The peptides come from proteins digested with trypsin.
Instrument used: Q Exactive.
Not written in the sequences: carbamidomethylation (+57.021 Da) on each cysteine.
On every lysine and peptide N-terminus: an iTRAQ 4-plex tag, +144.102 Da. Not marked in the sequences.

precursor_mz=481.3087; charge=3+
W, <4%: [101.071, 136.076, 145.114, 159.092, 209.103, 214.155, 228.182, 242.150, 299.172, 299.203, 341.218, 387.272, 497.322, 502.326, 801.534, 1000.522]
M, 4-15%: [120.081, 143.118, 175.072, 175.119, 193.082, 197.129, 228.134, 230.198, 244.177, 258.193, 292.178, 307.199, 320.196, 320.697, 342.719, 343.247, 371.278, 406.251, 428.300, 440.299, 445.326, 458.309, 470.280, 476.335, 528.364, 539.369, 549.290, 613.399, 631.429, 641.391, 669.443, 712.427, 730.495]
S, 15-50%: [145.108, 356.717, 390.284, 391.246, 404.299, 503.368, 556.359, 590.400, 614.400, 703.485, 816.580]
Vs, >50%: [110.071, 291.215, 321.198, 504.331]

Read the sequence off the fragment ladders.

Charge 3+ and m/z 481.3087 put the neutral mass of the precursor at 1440.904 Da.

Reading the y ions from the C-terminus, with water plus a proton (19.018) as the start:
y1 291.215: +272.197 = K(+144.10)
y2 390.284: +99.069 = V
y3 503.368: +113.084 = L/I
y4 631.429: +128.061 = Q
y5 730.495: +99.066 = V
y6 801.534: +71.039 = A
From the last y ion up to MH+: 640.38 = an open gap

b series from the N-terminal end, starting value H+ (1.007):
b1 292.178: +291.171 = F with the terminal +144.10
b2 391.246: +99.068 = V
b3 504.331: +113.085 = L/I
b4 641.391: +137.060 = H
b5 712.427: +71.036 = A

It matches FVLHAVQLVK, which is 1440.906 Da by calculation. The ladders do not distinguish L from I.

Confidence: almost certain, 99%
Ions assigned: 291.215 -> y1, 390.284 -> y2, 503.368 -> y3, 631.429 -> y4, 730.495 -> y5, 801.534 -> y6, 292.178 -> b1, 391.246 -> b2, 504.331 -> b3, 641.391 -> b4, 321.198 -> b4++, 712.427 -> b5, 356.717 -> b5++, 406.251 -> b6++, 470.280 -> b7++, 614.400 -> y4-NH3, 476.335 -> a3, 613.399 -> a4, 209.103 -> HA internal, 214.155 -> QL-CO internal, 228.134 -> VQ internal, 242.150 -> QL internal, 299.172 -> AVQ internal, 341.218 -> VQL internal, 101.071 -> imm(Q), 110.071 -> imm(H), 120.081 -> imm(F), 145.108 -> intact tag